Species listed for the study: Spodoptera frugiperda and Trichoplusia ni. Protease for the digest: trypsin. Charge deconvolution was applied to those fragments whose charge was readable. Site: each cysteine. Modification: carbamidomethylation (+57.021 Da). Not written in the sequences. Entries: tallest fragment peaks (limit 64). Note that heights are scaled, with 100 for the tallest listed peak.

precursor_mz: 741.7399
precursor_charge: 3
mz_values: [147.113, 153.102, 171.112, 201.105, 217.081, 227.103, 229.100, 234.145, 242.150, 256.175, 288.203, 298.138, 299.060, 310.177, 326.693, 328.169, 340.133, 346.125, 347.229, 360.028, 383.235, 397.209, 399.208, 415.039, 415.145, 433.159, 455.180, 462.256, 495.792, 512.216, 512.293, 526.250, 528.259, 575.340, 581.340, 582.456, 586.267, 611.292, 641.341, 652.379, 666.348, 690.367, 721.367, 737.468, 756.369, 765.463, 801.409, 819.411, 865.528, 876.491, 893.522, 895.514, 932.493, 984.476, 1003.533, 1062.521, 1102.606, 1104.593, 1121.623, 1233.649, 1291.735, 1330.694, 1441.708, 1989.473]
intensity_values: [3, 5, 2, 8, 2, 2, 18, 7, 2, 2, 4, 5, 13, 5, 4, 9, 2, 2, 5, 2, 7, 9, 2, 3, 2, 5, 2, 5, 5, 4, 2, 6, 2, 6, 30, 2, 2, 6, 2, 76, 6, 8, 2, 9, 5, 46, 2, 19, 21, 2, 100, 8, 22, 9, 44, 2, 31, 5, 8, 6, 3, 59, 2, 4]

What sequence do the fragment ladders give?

Precursor m/z = 741.7399, charge = 3+, neutral mass = 2222.198 Da.

The y-ion series, read from the C-terminus, with a start of 19.018 (water plus a proton):
y1 147.113: +128.095 = K
y2 234.145: +87.032 = S
y3 347.229: +113.084 = L/I
y4 462.256: +115.027 = D
y5 575.340: +113.084 = L/I
y6 690.367: +115.027 = D
y7 819.411: +129.044 = E
y8 932.493: +113.082 = L/I
y9 1003.533: +71.040 = A
y10 1102.606: +99.073 = V
y11 1233.649: +131.043 = M
y12 1330.694: +97.045 = P
Last y ion to whole peptide (MH+): 892.51 = an unassigned stretch

b series, N-terminal residue first, counted from a proton (1.007):
b2 256.175: +255.168 = a mass that would fit R + V
b? 581.340: +325.165 = an unassigned stretch
b? 652.379: +71.039 = A
b? 765.463: +113.084 = L/I
b? 893.522: +128.059 = Q
b? 1121.623: +228.101 = a mass that would fit D + L/I, or E + V, or M + P, or N + N

Putting the steps together: <gap 255.168><gap 325.165>ALQPMVALEDLDLSK. This is not a full sequence. Read L as L or I.

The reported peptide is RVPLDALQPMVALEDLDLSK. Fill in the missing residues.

255.168: RV, 255.170 by calculation
325.165: PLD, 325.164 by calculation
The whole peptide comes to 2222.198 Da, against 2222.198 measured.

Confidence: 99%
Assignments: 893.522 b8, 652.379 b6, 1330.694 y12, 765.463 b7, 1003.533 y9, 1102.606 y10, 581.340 b5, 932.493 y8, 865.528 a8, 819.411 y7, 229.100 int(PM), 328.169 int(PMV), 737.468 a7, 397.209 int(PLDA), 690.367 y6, 201.105 int(PM-CO), 1121.623 b10, 383.235 b7^2+, 234.145 y2, 575.340 y5, 1233.649 y11, 495.792 b9^2+, 347.229 y3, 1104.593 b10-NH3, 462.256 y4, 326.693 b6^2+, 147.113 y1, 399.208 int(PMVA), 721.367 y13-NH3^2+, 512.293 int(PMVAL), 256.175 b2, 242.150 int(LQ), 876.491 b8-NH3, 171.112 int(VA)